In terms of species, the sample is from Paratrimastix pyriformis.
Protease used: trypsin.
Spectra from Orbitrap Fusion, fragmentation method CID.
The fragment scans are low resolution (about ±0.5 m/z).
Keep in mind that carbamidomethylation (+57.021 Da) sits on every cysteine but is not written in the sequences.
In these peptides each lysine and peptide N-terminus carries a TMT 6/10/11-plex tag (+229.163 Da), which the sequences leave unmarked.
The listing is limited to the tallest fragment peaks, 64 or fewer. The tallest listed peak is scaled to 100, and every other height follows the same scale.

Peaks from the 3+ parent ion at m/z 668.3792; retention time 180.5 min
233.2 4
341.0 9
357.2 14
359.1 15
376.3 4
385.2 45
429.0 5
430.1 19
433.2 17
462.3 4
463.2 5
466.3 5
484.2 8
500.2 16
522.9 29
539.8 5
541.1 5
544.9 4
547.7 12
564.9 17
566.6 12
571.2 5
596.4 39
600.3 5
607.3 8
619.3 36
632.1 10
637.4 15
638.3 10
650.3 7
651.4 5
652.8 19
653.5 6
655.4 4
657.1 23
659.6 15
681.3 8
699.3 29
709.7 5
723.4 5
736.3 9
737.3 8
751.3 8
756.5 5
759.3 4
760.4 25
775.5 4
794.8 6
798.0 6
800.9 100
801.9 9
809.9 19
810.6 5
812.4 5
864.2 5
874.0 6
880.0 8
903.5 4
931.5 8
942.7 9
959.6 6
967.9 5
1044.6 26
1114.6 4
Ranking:
1. GIEDMVGLFINTVPLR (99%)
Modifications: only the fixed ones; Formula: C88[13C]4H152N21[15N]O25S; Theoretical neutral mass: 2002.1124 Da; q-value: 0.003; From protein: Linear gramicidin synthase subunit C (PAPYR_2616, A0ABQ8UQN4)
Annotation:
233.2 4 unassigned
341.0 9 unassigned
357.2 14 unassigned
359.1 15 unassigned
376.3 4 unassigned
385.2 45 y3
429.0 5 unassigned
430.1 19 unassigned
433.2 17 unassigned
462.3 4 unassigned
463.2 5 unassigned
466.3 5 unassigned
484.2 8 y4
500.2 16 unassigned
522.9 29 b8++
539.8 5 unassigned
541.1 5 unassigned
544.9 4 unassigned
547.7 12 unassigned
564.9 17 unassigned
566.6 12 unassigned
571.2 5 unassigned
596.4 39 b9++
600.3 5 unassigned
607.3 8 unassigned
619.3 36 unassigned
632.1 10 unassigned
637.4 15 unassigned
638.3 10 unassigned
650.3 7 unassigned
651.4 5 unassigned
652.8 19 b10++
653.5 6 unassigned
655.4 4 unassigned
657.1 23 unassigned
659.6 15 unassigned
681.3 8 unassigned
699.3 29 y6
709.7 5 unassigned
723.4 5 unassigned
736.3 9 unassigned
737.3 8 unassigned
751.3 8 unassigned
756.5 5 unassigned
759.3 4 unassigned
760.4 25 b12++
775.5 4 b5
794.8 6 unassigned
798.0 6 unassigned
800.9 100 b13-H2O++
801.9 9 unassigned
809.9 19 b13++
810.6 5 unassigned
812.4 5 y7
864.2 5 unassigned
874.0 6 unassigned
880.0 8 unassigned
903.5 4 unassigned
931.5 8 b7
942.7 9 unassigned
959.6 6 y8
967.9 5 unassigned
1044.6 26 b8
1114.6 4 unassigned